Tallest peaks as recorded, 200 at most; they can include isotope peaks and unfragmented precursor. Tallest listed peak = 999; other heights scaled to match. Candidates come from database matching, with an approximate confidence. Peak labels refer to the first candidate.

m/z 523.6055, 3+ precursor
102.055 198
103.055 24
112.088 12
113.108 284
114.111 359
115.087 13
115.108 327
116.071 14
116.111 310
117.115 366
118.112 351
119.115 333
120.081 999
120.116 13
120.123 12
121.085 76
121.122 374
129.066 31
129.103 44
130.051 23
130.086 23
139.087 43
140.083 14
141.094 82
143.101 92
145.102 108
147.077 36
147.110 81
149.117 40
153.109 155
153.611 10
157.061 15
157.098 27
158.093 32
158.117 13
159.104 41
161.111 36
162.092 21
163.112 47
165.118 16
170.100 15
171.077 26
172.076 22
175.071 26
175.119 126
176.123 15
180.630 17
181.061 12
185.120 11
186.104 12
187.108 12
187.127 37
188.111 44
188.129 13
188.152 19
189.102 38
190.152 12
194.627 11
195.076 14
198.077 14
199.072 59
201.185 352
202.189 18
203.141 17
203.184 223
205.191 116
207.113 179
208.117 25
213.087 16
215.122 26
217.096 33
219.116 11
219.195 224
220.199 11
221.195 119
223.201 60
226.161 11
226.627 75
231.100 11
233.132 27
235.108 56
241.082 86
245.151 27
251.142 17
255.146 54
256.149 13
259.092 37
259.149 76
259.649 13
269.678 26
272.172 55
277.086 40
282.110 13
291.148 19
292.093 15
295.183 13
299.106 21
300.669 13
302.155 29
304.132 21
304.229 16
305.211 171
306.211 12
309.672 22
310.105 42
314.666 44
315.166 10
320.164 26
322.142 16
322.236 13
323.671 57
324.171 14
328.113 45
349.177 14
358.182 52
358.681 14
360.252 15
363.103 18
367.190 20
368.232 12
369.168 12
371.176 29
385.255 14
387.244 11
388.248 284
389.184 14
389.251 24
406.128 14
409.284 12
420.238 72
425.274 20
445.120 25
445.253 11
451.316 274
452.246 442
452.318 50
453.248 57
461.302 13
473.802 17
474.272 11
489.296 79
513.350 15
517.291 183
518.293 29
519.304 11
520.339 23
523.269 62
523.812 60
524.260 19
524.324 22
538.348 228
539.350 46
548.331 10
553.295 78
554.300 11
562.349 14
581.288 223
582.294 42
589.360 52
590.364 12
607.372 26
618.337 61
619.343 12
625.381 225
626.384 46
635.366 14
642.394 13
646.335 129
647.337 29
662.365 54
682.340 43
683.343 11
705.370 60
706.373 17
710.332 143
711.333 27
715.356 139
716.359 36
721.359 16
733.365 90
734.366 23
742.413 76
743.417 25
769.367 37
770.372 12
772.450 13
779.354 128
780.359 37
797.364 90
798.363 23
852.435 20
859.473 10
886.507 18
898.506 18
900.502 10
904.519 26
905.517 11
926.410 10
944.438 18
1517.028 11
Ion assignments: 451.316 y1; 226.161 y1^2; 538.348 y2; 269.678 y2^2; 625.381 y3; 772.450 y4; 859.473 y5; 452.246 b1; 581.288 b2; 710.332 b3; 797.364 b4; 944.438 b5; 520.339 y2-H2O; 607.372 y3-H2O; 517.291 b2-CH4SO; 646.335 b3-CH4SO; 733.365 b4-CH4SO; 779.354 b4-H2O; 553.295 a2; 682.340 a3; 769.367 a4; 304.132 int SFS-H2O; 322.142 int SFS; 102.055 immonium E; 305.211 intact tag; 113.108 reporter ion; 114.111 reporter ion; 115.108 reporter ion; 116.111 reporter ion; 117.115 reporter ion; 118.112 reporter ion; 119.115 reporter ion; 120.116 reporter ion; 120.123 reporter ion; 121.122 reporter ion; 306.211 intact tag+i; 452.318 y1+i; 453.248 b1+i; 518.293 b2-CH4SO+i; 519.304 b2-CH4SO+2i; 539.350 y2+i; 554.300 a2+i; 582.294 b2+i; 626.384 y3+i; 647.337 b3-CH4SO+i; 683.343 a3+i; 711.333 b3+i; 734.366 b4-CH4SO+i; 770.372 a4+i; 780.359 b4-H2O+i; 798.363 b4+i
Top hit: (+304.21)-M(+15.99)EESFSSK(+304.21)
Match confidence: 99%
PTMs: an iTRAQ 8-plex tag on the N-terminus, oxidation on M1 and an iTRAQ 8-plex tag on K8 | Formula: C53[13C]14H109N15[15N]2O23S | Calculated mass: 1567.8013 Da | Intensity explained: 47% | Residues the ladder does not order: none

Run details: The sample material stems from Rattus rattus. Digestion of the proteins employed trypsin. Spectra were recorded on LTQ Orbitrap Velos using HCD fragmentation.